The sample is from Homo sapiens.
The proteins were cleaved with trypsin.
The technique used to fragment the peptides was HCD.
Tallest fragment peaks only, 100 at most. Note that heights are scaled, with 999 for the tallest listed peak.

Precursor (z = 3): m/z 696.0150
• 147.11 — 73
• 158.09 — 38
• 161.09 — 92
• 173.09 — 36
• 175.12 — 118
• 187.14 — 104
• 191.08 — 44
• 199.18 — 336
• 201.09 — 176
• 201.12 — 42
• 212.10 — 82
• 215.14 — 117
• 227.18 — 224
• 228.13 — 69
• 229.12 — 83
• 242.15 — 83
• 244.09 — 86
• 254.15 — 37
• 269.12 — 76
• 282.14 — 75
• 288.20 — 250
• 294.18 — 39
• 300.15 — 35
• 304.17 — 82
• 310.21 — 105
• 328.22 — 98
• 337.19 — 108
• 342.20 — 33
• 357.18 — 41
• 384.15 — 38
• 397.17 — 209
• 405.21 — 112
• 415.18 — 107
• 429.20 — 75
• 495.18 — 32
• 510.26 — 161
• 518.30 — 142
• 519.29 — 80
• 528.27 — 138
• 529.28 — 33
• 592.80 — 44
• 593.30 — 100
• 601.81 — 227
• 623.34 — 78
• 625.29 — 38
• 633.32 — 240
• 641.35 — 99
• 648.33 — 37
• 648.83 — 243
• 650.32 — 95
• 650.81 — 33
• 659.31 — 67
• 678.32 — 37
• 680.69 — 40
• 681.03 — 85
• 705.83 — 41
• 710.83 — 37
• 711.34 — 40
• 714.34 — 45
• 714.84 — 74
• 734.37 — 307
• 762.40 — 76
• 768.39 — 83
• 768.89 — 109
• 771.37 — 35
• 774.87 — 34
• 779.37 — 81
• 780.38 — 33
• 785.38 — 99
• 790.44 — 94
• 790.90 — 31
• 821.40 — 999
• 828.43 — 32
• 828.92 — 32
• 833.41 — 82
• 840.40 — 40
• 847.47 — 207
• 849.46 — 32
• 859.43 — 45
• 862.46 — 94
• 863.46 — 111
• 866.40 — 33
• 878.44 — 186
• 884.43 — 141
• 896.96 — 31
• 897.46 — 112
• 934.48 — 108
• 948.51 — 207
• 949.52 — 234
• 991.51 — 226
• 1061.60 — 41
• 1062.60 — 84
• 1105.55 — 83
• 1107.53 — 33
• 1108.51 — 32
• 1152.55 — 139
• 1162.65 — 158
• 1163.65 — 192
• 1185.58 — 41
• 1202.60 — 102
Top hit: EAVDLLQDPNGLSTDITER (secure, 99%)
Mods: none
Molecular formula: C87H144N24O35
Calculated monoisotopic mass: 2085.0226 Da
Mass error: +0.3 ppm
Explained intensity: 58%
Bond coverage: 17 of 18
From protein: Leucine-rich repeat and calponin homology domain-containing protein 1 (LRCH1, Q9Y2L9)
Protein's organism: Homo sapiens
Observed mass: 2085.023 Da
Order not fixed by the main ion series: E1-A2
Labelled peaks:
- y7, 821.40
- internal LL-CO, 199.18
- y6, 734.37
- y5, 633.32
- y11++, 601.81
- y9, 991.51
- internal LL, 227.18
- b4-H2O, 397.17
- b2, 201.09
- b5-H2O, 510.26
- y4, 518.30
- b8, 884.43
- b11, 1152.55
- b5, 528.27
- y1, 175.12
- internal IT, 215.14
- y3, 405.21
- y8, 934.48
- b4, 415.18
- internal IT-CO, 187.14
- y11, 1202.60
- y11-NH3++, 593.30
- b6, 641.35
- y12-H2O++, 650.32
- internal QD, 244.09
- internal DL, 229.12
- internal LQ, 242.15
- y10, 1105.55
- y2, 304.17
- internal PN, 212.10
- b6-H2O, 623.34
- internal PNG, 269.12
- b3-H2O, 282.14
- y13-NH3++, 714.84
- y12++, 659.31
- y13-H2O++, 714.34
- y11-H2O++, 592.80
- internal LS, 201.12
- y11-NH3, 1185.58
- internal LQD, 357.18
- y1-NH3, 158.09
- internal DPNG, 384.15
- a2, 173.09
- b3, 300.15
- y14-NH3++, 771.37
- internal DLL, 342.20
- y12-NH3++, 650.81